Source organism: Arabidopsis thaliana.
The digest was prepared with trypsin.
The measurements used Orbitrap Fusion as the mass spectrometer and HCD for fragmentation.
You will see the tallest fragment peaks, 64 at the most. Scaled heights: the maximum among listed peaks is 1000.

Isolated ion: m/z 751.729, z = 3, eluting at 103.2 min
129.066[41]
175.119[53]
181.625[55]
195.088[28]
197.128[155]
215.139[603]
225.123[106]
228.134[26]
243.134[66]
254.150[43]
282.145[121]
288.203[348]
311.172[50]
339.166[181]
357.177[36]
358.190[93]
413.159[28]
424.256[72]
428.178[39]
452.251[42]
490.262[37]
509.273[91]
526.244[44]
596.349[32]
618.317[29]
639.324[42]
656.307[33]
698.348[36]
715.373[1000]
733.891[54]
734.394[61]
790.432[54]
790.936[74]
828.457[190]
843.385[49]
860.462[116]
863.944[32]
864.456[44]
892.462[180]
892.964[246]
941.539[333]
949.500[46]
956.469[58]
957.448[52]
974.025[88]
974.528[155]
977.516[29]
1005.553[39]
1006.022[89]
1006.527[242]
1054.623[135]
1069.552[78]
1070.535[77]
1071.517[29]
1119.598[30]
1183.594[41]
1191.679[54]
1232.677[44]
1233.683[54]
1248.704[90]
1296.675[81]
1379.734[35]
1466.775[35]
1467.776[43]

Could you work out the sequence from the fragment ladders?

The uncharged mass of the precursor at m/z 751.729 (3+) is 2252.165 Da.

y series, read from the C-terminus, beginning at water plus a proton (19.018):
y1 175.119: +156.101 = R
y2 288.203: +113.084 = L/I
y4 490.262: +202.059 = a gap that fits A + M, or C + V, or D + S (order open)
y5 618.317: +128.055 = Q
y6 715.373: +97.056 = P
y7 828.457: +113.084 = L/I
y8 941.539: +113.082 = L/I
y9 1054.623: +113.084 = L/I
y10 1191.679: +137.056 = H
y11 1248.704: +57.025 = G
y12 1379.734: +131.030 = M
y13 1466.775: +87.041 = S
Difference between MH+ and the last y ion: 786.40 = a stretch that the mass alone does not identify

b series | from N-terminus | start H+ (1.007):
b2 243.134: +242.127 = a gap that fits E + L/I, or K + N (order open)
b? 357.177: +114.043 = maybe N, or G + G

From b 357.177, y 1466.775 and the neutral mass: 430.23 = a stretch that the mass alone does not identify

Combined: <gap 242.127><gap 114.043><gap 430.23>SMGHLLLPQ<gap 202.059>LR. These steps give only the mass of each gap. L = Leu or Ile.

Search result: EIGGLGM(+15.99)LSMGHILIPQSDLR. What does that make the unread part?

242.127 = EI (calculated 242.127)
114.043 = GG (calculated 114.043)
430.23 = LGM(+15.99)L (calculated 430.225)
202.059 = SD (calculated 202.059)
Total: 2252.166 Da calculated, 2252.165 Da from the precursor.

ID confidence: firm
Fragment ions:
* 175.119 = y1
* 288.203 = y2
* 490.262 = y4
* 618.317 = y5
* 715.373 = y6
* 358.190 = y6++
* 828.457 = y7
* 941.539 = y8
* 1054.623 = y9
* 1191.679 = y10
* 596.349 = y10++
* 1248.704 = y11
* 1379.734 = y12
* 1466.775 = y13
* 733.891 = y13++
* 790.432 = y14++
* 863.944 = y15++
* 892.462 = y16++
* 977.516 = y18++
* 1006.022 = y19++
* 243.134 = b2
* 357.177 = b4
* 698.348 = y6-NH3
* 860.462 = y16-CH4SO++
* 974.025 = y19-CH4SO++
* 225.123 = b2-H2O
* 282.145 = b3-H2O
* 339.166 = b4-H2O
* 452.251 = b5-H2O
* 509.273 = b6-H2O
* 656.307 = b7-H2O
* 215.139 = a2
* 195.088 = internal GH
* 228.134 = internal IGG
* 413.159 = internal SMGH
* 428.178 = internal PQSD
* 734.394 = y13++ 13C
* 790.936 = y14++ 13C
* 892.964 = y16++ 13C
* 974.528 = y19-CH4SO++ 13C
* 1467.776 = y13 13C